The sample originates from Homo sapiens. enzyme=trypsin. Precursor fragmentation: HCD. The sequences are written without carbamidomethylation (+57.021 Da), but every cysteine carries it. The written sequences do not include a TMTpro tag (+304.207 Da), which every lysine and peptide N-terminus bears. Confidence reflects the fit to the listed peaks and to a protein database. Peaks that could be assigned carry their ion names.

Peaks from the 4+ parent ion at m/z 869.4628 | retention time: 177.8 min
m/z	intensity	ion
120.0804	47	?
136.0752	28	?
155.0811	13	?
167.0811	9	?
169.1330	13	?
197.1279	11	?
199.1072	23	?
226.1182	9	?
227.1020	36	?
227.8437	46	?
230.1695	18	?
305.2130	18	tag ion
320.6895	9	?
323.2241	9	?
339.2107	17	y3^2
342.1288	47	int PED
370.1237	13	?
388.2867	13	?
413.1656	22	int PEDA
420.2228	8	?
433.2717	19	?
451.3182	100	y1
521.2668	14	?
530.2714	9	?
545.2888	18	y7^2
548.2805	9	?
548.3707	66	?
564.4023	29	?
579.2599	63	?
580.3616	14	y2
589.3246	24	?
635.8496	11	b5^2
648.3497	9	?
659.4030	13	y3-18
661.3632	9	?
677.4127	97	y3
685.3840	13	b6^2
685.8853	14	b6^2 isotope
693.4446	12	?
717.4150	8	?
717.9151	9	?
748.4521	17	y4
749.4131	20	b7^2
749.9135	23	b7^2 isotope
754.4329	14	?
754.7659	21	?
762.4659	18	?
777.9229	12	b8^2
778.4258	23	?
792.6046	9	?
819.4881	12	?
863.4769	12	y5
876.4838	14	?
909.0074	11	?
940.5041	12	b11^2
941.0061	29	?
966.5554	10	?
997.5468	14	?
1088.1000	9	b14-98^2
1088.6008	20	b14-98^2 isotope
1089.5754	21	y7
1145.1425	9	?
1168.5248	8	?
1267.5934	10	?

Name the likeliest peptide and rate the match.
M(+15.99)KEEQVQGPVELLS(+79.97)IPEDAPEK
Conf.: firm

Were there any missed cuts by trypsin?
1: after K2.

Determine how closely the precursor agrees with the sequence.
The m/z should be 869.4619 in theory, so the error is +1.0 ppm.

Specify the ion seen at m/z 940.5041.
What appears at m/z 940.5041 is b11^2, namely the first 11 residues (MKEEQVQGPVE), charge 2+.